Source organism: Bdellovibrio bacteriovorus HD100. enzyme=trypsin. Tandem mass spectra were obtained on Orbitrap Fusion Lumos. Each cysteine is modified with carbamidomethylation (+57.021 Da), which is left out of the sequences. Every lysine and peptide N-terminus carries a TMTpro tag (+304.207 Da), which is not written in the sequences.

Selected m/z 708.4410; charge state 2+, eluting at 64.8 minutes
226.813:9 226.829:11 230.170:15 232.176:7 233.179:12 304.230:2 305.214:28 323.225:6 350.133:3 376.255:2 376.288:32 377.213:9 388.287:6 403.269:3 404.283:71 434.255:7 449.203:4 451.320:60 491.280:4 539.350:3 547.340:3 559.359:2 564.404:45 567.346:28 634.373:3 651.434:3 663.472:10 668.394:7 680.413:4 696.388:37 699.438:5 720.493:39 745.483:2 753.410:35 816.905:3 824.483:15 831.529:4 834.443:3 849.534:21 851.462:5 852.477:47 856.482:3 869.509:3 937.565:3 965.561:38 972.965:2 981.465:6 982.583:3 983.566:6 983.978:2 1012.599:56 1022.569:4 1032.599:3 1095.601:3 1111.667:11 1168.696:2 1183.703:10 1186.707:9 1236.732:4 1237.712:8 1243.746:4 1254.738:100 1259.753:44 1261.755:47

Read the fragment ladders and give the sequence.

The 2+ precursor at m/z 708.4410 corresponds to a neutral mass of 1414.867 Da.

For the y series, read from the C-terminus and start from water plus a proton (19.018):
y1 451.320: +432.302 = K(+304.21)
y2 564.404: +113.084 = L/I
y3 663.472: +99.068 = V
y4 720.493: +57.021 = G
y5 849.534: +129.041 = E
y6 1012.599: +163.065 = Y
Whole peptide (MH+) minus the last y ion: 403.28 = V with the terminal +304.21

The b series goes from the N-terminus, and its starting value is a proton (1.007):
b1 404.283: +403.276 = V with the terminal +304.21
b2 567.346: +163.063 = Y
b3 696.388: +129.042 = E
b4 753.410: +57.022 = G
b5 852.477: +99.067 = V
b6 965.561: +113.084 = L/I
(MH+ - H2O) less the final b ion: 432.30 = K(+304.21)

The matched sequence, VYEGVLK, has a theoretical mass of 1414.868 Da. The ladders do not distinguish L from I.

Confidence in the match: 0.99
Matched peaks: 404.28 [b1], 451.32 [y1], 1012.60 [y6], 852.48 [b5], 564.40 [y2], 720.49 [y4], 965.56 [b6], 696.39 [b3], 753.41 [b4], 376.29 [a1], 305.21 [tag ion], 567.35 [b2], 849.53 [y5], 824.48 [a5], 663.47 [y3], 668.39 [a3], 699.44 [precursor-H2O(2+)], 831.53 [y5-H2O], 449.20 [int(YEGV)], 539.35 [a2], 350.13 [int(YEG)], 937.57 [a6]